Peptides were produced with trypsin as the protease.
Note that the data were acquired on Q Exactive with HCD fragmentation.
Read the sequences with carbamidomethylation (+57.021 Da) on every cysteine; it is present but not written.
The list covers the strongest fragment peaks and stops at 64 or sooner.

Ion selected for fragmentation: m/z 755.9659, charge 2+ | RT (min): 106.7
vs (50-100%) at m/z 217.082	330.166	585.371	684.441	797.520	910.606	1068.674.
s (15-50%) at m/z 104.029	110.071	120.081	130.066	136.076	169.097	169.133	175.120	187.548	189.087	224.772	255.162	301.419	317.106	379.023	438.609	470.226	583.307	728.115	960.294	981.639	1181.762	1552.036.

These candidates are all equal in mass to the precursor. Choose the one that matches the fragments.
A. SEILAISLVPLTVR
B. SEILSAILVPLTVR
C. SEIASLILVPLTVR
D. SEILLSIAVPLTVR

B (SEILSAILVPLTVR).

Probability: 0.99
Peaks accounted for: y10 = 1068.67, y6 = 684.44, y7 = 797.52, b2 = 217.08, y5 = 585.37, b3 = 330.17, y8 = 910.61, y11 = 1181.76, b6-18 = 583.31, y9 = 981.64, a2 = 189.09, y1 = 175.12